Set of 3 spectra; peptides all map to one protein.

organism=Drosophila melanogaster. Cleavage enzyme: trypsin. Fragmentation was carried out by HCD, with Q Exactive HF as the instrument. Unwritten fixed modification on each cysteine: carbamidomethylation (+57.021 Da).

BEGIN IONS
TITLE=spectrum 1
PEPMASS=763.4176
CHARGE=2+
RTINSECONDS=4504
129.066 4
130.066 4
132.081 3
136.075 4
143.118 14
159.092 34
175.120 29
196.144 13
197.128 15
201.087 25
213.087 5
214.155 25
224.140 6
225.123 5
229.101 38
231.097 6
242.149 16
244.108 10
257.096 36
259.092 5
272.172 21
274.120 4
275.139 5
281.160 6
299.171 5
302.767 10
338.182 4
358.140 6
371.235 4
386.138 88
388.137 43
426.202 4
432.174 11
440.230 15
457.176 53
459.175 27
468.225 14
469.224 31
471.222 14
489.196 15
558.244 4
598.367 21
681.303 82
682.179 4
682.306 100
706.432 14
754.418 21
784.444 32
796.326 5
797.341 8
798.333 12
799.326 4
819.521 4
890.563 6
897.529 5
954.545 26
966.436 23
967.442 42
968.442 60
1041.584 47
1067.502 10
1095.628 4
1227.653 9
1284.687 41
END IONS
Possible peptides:
1) QLGWSGLWGGLVPR (confidence 0.99)
Assignments: {"175.120": "y1", "272.172": "y2", "371.235": "y3", "598.367": "y6", "784.444": "y7", "897.529": "y8", "954.545": "y9", "1041.584": "y10", "1227.653": "y11", "1284.687": "y12", "242.149": "b2", "299.171": "b3", "224.140": "b2-H2O", "225.123": "b2-NH3", "281.160": "b3-H2O", "468.225": "b4-NH3", "214.155": "a2", "754.418": "parent-H2O 2+", "159.092": "imm W"}

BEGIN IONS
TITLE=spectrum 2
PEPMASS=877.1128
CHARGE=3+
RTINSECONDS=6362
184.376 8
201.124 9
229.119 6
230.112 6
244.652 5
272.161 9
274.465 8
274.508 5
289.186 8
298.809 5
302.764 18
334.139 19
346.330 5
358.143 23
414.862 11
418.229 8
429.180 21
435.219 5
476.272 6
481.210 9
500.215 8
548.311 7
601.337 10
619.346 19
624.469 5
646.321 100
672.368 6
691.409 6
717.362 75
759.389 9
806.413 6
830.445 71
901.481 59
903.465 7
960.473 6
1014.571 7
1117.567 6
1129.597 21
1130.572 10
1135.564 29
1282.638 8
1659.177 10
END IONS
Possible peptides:
1) TGLYLAASASAEFFADIALAPMEAAK (confidence 0.99)
Assignments: {"289.186": "y3", "418.229": "y4", "646.321": "y6", "717.362": "y7", "830.445": "y8", "901.481": "y9", "1014.571": "y10", "1129.597": "y11", "272.161": "b3", "435.219": "b4", "548.311": "b5", "619.346": "b6", "1135.564": "b12", "1282.638": "b13", "201.124": "y2-NH3", "601.337": "b6-H2O", "672.368": "b7-H2O", "759.389": "b8-H2O", "1117.567": "b12-H2O", "229.119": "internal DI", "230.112": "internal AAS", "334.139": "internal FAD", "358.143": "internal PME", "429.180": "internal APME", "481.210": "internal FFAD", "500.215": "internal PMEAA"}

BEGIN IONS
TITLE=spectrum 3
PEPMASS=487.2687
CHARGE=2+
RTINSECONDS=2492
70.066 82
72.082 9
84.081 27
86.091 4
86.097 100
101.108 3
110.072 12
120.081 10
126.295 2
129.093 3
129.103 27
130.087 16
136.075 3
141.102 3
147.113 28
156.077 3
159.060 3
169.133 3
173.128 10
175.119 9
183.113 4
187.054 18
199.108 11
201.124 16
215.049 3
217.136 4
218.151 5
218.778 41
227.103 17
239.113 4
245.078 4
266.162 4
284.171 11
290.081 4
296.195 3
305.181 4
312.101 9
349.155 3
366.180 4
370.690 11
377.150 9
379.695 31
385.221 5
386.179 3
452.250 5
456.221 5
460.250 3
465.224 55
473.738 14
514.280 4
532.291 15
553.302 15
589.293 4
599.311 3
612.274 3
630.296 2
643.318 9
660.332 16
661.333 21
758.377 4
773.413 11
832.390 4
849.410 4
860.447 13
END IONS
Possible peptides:
1) ISLAEEGVR (confidence 0.99)
Assignments: {"175.119": "y1", "460.250": "y4", "589.293": "y5", "660.332": "y6", "773.413": "y7", "860.447": "y8", "201.124": "b2", "514.280": "b5", "643.318": "b6", "183.113": "b2-H2O", "296.195": "b3-H2O", "173.128": "a2", "72.082": "imm V", "86.097": "imm L/I"}

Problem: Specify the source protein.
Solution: Phosphate carrier protein, mitochondrial (Mpcp1, Q7JUS9).

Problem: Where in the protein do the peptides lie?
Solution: ISLAEEGVR (119-127), TGLYLAASASAEFFADIALAPMEAAK (172-197), QLGWSGLWGGLVPR (315-328).

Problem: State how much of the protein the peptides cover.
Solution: Of 374 residues, they cover 49 (13%).